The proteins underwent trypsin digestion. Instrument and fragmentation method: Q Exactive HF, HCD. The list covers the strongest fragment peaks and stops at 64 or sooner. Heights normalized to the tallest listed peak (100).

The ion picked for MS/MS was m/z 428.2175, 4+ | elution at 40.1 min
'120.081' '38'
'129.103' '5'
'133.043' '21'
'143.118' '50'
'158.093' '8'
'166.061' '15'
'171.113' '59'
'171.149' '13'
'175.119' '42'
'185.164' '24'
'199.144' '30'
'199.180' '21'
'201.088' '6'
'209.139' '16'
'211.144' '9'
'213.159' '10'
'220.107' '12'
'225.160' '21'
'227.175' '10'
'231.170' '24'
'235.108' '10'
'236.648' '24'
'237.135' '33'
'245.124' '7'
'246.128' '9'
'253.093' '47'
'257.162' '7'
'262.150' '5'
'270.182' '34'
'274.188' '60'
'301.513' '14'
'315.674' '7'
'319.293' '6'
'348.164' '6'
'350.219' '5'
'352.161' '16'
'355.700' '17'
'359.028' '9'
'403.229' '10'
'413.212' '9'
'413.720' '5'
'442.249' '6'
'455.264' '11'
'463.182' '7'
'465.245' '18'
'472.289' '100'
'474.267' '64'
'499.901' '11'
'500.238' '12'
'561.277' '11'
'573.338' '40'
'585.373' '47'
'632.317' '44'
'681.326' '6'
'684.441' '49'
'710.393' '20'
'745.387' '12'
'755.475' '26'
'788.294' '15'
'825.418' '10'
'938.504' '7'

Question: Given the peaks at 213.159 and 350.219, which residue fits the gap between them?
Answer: gap=137.060; residue=histidine (H); residue mass=137.059

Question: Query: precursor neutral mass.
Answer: By the relation M = (m/z − 1.00728) × 4, M is 1708.841 Da.

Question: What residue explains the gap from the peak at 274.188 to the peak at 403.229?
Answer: The gap comes to 129.041. The residue that fits is glutamate (E), residue mass 129.043.

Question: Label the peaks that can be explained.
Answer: y4+ (474.267); y2+ (274.188); y1+ (175.119); y5+ (573.338); immonium F (120.081); a2+ (185.164); immonium C(cam) (133.043); y6+ (710.393); b4+ (465.245); y6++ (355.700); int(VHD) (352.161); y12+++ M+1 (500.238); y12+++ (499.901); y3+ (403.229); b2+ (213.159); y7+ (825.418); y7++ (413.212); y1-NH3+ (158.093); y8+ (938.504); y2-NH3+ (257.162); b3+ (350.219)

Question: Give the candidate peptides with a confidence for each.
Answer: LVHDFC[+57.0215]LDHVAEVR
Reliability: 0.99
Runners-up: none in contention

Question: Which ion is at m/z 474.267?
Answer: At m/z 474.267: y4+, corresponding to the last 4 residues (AEVR), charge 1+.

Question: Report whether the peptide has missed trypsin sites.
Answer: Missed sites: 0.

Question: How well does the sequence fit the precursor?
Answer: The calculated m/z equals 428.2162; accordingly, the error equals +3.1 ppm.

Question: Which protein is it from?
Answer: Phosphoribosyltransferase (OGH68_19510, A0ABY6I8W2), residues 107 to 120.